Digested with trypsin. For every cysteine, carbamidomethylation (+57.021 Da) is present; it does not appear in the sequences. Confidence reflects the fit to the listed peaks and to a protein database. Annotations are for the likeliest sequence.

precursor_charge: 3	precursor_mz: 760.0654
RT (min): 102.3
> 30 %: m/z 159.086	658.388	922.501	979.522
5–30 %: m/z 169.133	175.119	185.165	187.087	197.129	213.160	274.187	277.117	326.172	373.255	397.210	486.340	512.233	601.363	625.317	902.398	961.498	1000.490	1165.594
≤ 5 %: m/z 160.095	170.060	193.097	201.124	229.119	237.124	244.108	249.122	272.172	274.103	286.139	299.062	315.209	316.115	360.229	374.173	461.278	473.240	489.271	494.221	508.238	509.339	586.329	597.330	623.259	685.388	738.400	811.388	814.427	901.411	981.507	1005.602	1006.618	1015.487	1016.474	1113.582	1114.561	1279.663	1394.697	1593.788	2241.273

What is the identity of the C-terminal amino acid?
The residue is arginine (R).

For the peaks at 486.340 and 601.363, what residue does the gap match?
The spacing of 115.023 matches aspartate (D), whose residue mass is 115.027.

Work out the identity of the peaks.
169.133: internal-PV-CO | 175.119: y1 | 185.165: a2 | 197.129: internal-PV | 201.124: internal-VE-CO | 213.160: b2 | 229.119: internal-VE | 244.108: internal-WG | 249.122: internal-FE-CO | 274.103: internal-TGD | 274.187: y2 | 277.117: internal-FE | 286.139: internal-GDI | 316.115: internal-EAD | 326.172: internal-EPV | 360.229: b3 | 373.255: y3 | 374.173: internal-FEP | 397.210: internal-PVEA | 461.278: a4 | 473.240: internal-VFEP | 486.340: y4 | 489.271: b4 | 512.233: internal-PVEAD | 586.329: b5 | 601.363: y5 | 625.317: internal-PVEADL | 658.388: y6 | 685.388: b6 | 814.427: b7 | 922.501: y8 | 961.498: y9-H2O | 979.522: y9 | 1000.490: b9 | 1113.582: b10 | 1165.594: y10 | 1593.788: y14

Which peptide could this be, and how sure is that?
#1 LVFEPVEADLWGYTGDIVVR (0.99)

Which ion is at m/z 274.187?
m/z 274.187 represents y2, namely the last 2 residues (VR), charge 1+.

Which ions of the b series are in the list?
b2, b3, b4, b5, b6, b7, b9 and b10.